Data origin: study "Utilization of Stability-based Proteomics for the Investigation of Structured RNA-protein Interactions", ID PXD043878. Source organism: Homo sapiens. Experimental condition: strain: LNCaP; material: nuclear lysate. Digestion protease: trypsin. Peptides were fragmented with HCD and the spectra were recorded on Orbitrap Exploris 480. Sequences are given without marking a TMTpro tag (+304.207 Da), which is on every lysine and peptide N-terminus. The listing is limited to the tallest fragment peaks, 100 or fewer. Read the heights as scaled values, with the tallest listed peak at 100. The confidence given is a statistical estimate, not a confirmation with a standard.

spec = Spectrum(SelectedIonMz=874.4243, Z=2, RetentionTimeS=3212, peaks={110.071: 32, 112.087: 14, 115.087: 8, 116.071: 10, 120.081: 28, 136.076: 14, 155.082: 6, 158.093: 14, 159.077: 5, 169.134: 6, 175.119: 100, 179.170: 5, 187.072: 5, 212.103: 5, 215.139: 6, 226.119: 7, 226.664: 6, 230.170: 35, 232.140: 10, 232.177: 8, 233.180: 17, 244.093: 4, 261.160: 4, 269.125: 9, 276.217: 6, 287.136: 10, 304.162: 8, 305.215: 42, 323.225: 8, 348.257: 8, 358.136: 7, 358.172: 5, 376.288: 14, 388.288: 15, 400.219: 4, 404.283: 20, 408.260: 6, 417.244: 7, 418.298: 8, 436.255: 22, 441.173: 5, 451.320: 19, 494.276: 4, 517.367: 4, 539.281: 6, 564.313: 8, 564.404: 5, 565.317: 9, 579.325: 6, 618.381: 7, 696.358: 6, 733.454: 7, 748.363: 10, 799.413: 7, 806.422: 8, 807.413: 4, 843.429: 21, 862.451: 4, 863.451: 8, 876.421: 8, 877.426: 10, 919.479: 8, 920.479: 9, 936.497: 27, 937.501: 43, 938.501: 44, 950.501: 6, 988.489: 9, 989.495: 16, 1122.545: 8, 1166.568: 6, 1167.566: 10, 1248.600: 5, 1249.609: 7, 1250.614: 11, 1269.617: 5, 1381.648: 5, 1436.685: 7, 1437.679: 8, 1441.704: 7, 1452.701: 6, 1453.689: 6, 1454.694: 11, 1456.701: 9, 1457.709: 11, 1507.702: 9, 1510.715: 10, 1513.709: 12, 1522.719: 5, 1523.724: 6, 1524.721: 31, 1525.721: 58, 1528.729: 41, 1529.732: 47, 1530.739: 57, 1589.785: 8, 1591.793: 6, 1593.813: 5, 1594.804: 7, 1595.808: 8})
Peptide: MM[Oxidation]NDQLMFLER
Assignment confidence: fairly high
Modified residues: oxidation on M2
Calculated monoisotopic mass: 1746.8428 Da
Precursor mass error: -5.0 ppm
Explained intensity: 24%
Order not shown by the fragments: M2-D4, Q5-M7
Fragment annotation: y1 = 175.119, y2 = 304.162, y3 = 417.244, y4 = 564.313, y7 = 936.497, b1 = 436.255, y1-NH3 = 158.093, y2-NH3 = 287.136, y3-NH3 = 400.219, y10-CH4SO = 1248.600, b4-CH4SO = 748.363, b5-CH4SO = 876.421, a1 = 408.260, immonium R-NH3 = 112.087, immonium F = 120.081, intact tag = 305.215, y10-CH4SO 13C = 1249.609